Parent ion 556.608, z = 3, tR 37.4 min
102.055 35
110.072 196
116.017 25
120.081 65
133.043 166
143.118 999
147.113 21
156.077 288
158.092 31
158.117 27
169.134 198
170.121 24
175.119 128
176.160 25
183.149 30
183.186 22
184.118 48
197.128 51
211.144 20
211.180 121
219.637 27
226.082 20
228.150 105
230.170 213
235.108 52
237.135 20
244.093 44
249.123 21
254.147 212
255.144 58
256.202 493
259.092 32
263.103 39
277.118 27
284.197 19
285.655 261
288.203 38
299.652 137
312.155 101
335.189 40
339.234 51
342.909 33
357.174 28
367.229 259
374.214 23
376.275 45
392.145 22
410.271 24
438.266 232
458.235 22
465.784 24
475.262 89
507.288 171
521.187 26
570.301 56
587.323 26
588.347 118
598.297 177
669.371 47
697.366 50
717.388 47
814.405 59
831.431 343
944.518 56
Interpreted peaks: y1 156.077; y2 255.144; b1 367.229; b1²⁺ 184.118; b2 438.266; b2²⁺ 219.637; b3 598.297; b3²⁺ 299.652; b4 697.366; y2-H2O 237.135; a1 339.234; a2 410.271; a3 570.301; a4 669.371; PVD internal 312.155; DFE internal 392.145; DFEE internal 521.187; immonium E 102.055; immonium H 110.072; immonium F 120.081; immonium C(cam) 133.043; intact tag 230.170
Likeliest peptide: (tmt)-HAC(cam)VPVDFEEVH
How sure: 0.95
Lower-ranked matches: none
Modified residues: a TMT 6/10/11-plex tag on the N-terminus and carbamidomethylation on C3 | Calculated mass: 1666.7976 Da | Bond coverage: 6 of 11 | Source protein: Isocitrate dehydrogenase [NAD] subunit gamma 1, mitochondrial (Idh3g, P70404) | Organism: Mus musculus | Neutral mass: 1666.802 Da | Termini: one end was not made by the enzyme

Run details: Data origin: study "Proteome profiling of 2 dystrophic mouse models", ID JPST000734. Source organism: Mus musculus. Conditions of this sample: strain: C57BL/6 background; material: tibialis anterior muscle; health: mixed: healthy and Duchenne muscular dystrophy models; multiplexed genotypes: wild type, mdx, mdx52 (3 mice each); fraction: IEF fraction 64. Peptides were produced with trypsin as the protease. How were the spectra acquired? On Q Exactive, using HCD.